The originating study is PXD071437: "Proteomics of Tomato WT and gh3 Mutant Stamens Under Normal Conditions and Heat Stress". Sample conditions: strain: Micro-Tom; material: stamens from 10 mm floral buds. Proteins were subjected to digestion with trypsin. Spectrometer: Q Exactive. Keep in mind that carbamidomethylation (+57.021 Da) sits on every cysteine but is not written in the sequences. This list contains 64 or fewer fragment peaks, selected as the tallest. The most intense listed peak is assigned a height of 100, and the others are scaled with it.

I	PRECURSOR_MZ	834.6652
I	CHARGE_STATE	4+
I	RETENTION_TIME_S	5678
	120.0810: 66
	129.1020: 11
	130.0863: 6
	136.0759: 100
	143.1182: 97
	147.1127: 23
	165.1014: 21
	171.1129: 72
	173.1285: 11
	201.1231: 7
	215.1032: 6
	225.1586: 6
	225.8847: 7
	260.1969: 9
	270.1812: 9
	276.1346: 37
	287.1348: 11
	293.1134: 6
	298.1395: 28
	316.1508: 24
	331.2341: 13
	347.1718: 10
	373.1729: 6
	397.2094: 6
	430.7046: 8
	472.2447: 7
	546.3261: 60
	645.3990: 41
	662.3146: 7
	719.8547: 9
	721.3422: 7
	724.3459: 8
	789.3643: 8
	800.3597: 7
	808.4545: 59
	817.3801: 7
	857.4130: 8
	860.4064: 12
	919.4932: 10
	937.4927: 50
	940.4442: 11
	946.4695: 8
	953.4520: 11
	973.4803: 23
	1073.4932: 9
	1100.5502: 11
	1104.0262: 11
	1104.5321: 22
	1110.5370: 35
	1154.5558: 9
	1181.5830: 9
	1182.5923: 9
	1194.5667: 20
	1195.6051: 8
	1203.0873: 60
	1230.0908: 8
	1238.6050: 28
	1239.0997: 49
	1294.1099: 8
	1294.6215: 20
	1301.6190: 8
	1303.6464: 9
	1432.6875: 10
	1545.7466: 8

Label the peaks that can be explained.
m/z 120.0810: F immonium
m/z 129.1020: y1-H2O
m/z 130.0863: y1-NH3
m/z 136.0759: Y immonium
m/z 143.1182: a2
m/z 147.1127: y1
m/z 171.1129: b2
m/z 173.1285: SL-CO internal
m/z 201.1231: SL internal
m/z 215.1032: VD internal
m/z 260.1969: y2
m/z 270.1812: b3
m/z 276.1346: FQ internal
m/z 287.1348: SQA internal
m/z 293.1134: YE internal
m/z 298.1395: DSL-H2O internal
m/z 316.1508: DSL internal
m/z 331.2341: y3
m/z 347.1718: FQA internal
m/z 472.2447: b5
m/z 546.3261: y5
m/z 645.3990: y6
m/z 808.4545: y7
m/z 919.4932: y8-H2O
m/z 937.4927: y8
m/z 1100.5502: y9
m/z 1104.0262: y20++
m/z 1104.5321: y20++ 13C
m/z 1154.5558: y21++
m/z 1194.5667: y22-NH3++
m/z 1203.0873: y22++
m/z 1230.0908: y23-NH3++
m/z 1238.6050: y23++
m/z 1239.0997: y23++ 13C
m/z 1294.1099: y24-NH3++
m/z 1294.6215: y24-NH3++ 13C
m/z 1301.6190: y11
m/z 1432.6875: y12
m/z 1545.7466: y13

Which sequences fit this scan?
GLVDSLFQAPTGTGTHHAIMNSYEYVSQALK (99%)

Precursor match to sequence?
The theoretical value, m/z 834.6646, yields a relative error of +0.7 ppm.

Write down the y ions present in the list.
y1, y2, y3, y5, y6, y7, y8, y9, y11, y12, y13, y20, y21, y22 and y23.

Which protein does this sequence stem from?
Ribulose bisphosphate carboxylase/oxygenase activase, chloroplastic (LOC101249777, A0A3Q7IN43), residues 89 to 119.